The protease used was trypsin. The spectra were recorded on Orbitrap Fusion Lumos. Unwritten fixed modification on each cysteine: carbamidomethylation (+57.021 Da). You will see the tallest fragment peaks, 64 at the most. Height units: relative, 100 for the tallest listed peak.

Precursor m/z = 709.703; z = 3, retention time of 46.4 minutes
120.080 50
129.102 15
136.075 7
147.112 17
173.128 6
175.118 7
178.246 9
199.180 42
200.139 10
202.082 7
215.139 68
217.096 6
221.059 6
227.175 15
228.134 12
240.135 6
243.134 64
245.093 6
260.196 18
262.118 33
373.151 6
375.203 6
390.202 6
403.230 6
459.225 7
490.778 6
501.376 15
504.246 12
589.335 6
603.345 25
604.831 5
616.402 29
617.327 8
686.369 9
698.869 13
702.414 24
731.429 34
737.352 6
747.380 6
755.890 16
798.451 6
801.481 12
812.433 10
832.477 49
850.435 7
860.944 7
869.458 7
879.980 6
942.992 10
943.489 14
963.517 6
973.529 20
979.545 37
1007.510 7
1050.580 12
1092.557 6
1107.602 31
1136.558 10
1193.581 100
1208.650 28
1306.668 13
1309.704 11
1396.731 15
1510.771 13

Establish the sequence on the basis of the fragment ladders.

Given a precursor m/z of 709.703 and a charge of 3+, the neutral mass equals 2126.087 Da.

y series from the C-terminal end, starting value H2O + H+ (19.018):
y1 147.112: +128.094 = K
y2 260.196: +113.084 = L/I
y4 501.376: +241.180 = a gap that could be K + L/I
y5 616.402: +115.026 = D
y6 731.429: +115.027 = perhaps D
y7 832.477: +101.048 = T
y8 979.545: +147.068 = F
y9 1050.580: +71.035 = A
y10 1107.602: +57.022 = G
y11 1208.650: +101.048 = T
y12 1309.704: +101.054 = T
y13 1396.731: +87.027 = S
y14 1510.771: +114.040 = N
Step from the last y ion to MH+: 616.32 = a gap that this step does not resolve

b ions in order from the N-terminus, measured from a proton (1.007):
b2 243.134: +242.127 = a gap that could be E + L/I, or K + N
b3 390.202: +147.068 = F
b4 504.246: +114.044 = N
b5 617.327: +113.081 = L/I

Result: {242.127}FNLNSTTGAFT{115.027}D{241.180}LK, incomplete where a mass is shown. Each L may be isoleucine.

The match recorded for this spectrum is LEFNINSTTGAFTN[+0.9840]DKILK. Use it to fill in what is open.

242.127 = LE (calculated 242.127)
115.027 = N[+0.9840] (calculated 115.027)
241.180 = KI (calculated 241.179)
Total: 2126.090 Da calculated, 2126.087 Da from the precursor.

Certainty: very high, 99%
Assigned peaks:
120.080 → imm F
129.102 → y1-H2O+
147.112 → y1+
199.180 → IL-CO internal
200.139 → NI-CO internal
202.082 → NS internal
215.139 → a2+
227.175 → IL internal
228.134 → NI internal
243.134 → b2+
260.196 → y2+
262.118 → FN internal
375.203 → FNI internal
390.202 → b3+
501.376 → y4+
504.246 → b4+
589.335 → a5+
604.831 → y11++
616.402 → y5+
617.327 → b5+
698.869 → y13++
731.429 → y6+
747.380 → y14-NH3++
755.890 → y14++
812.433 → y15++
832.477 → y7+
860.944 → y16-NH3++
869.458 → y16++
942.992 → y17++
943.489 → y17++ isotope
979.545 → y8+
1007.510 → y18++
1050.580 → y9+
1107.602 → y10+
1208.650 → y11+
1309.704 → y12+
1396.731 → y13+
1510.771 → y14+